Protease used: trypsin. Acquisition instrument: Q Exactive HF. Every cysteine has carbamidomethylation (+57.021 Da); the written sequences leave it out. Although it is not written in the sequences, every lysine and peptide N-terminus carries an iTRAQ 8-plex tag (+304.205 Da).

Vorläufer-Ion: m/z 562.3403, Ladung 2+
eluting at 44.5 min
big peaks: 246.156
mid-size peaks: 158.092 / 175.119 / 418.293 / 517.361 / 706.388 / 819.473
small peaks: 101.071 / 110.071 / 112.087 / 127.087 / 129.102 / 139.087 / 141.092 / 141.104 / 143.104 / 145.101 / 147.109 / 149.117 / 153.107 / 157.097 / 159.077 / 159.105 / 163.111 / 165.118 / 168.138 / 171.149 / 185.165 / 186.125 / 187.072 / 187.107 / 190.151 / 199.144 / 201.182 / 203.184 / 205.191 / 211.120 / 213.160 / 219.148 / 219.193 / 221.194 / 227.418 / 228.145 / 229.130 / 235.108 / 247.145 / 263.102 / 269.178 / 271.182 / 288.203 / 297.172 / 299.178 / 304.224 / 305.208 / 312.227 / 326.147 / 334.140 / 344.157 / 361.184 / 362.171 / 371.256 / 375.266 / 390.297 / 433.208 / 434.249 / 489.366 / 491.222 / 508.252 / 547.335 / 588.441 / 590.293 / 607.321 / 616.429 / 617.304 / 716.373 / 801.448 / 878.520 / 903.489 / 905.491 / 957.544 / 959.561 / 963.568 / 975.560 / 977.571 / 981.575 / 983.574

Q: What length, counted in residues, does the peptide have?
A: It contains 7 residues.

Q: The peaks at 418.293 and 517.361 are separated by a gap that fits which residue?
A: The residue matching the gap of 99.068 is valine (V), residue mass 99.068.

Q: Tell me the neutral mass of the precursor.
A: 1122.666 Da; that is (m/z − 1.00728) times 2.

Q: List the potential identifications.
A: LVVFDAR
Probability correct: 0.99

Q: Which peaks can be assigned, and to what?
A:
immonium R-NH3	112.09
y1-NH3+	158.09
internal DA-CO	159.08
internal VV-CO	171.15
y1+	175.12
internal DA	187.07
internal VV	199.14
internal VF-CO	219.15
y2-H2O+	228.15
y2-NH3+	229.13
internal FD-CO	235.11
y2+	246.16
internal VF	247.15
internal FD	263.10
internal FDA	334.14
y3-NH3+	344.16
y3+	361.18
internal VFD	362.17
a1+	390.30
b1+	418.29
internal VFDA	433.21
a2+	489.37
y4-NH3+	491.22
y4+	508.25
b2+	517.36
a3+	588.44
y5-NH3+	590.29
y5+	607.32
b3+	616.43
y6+	706.39
b5+	878.52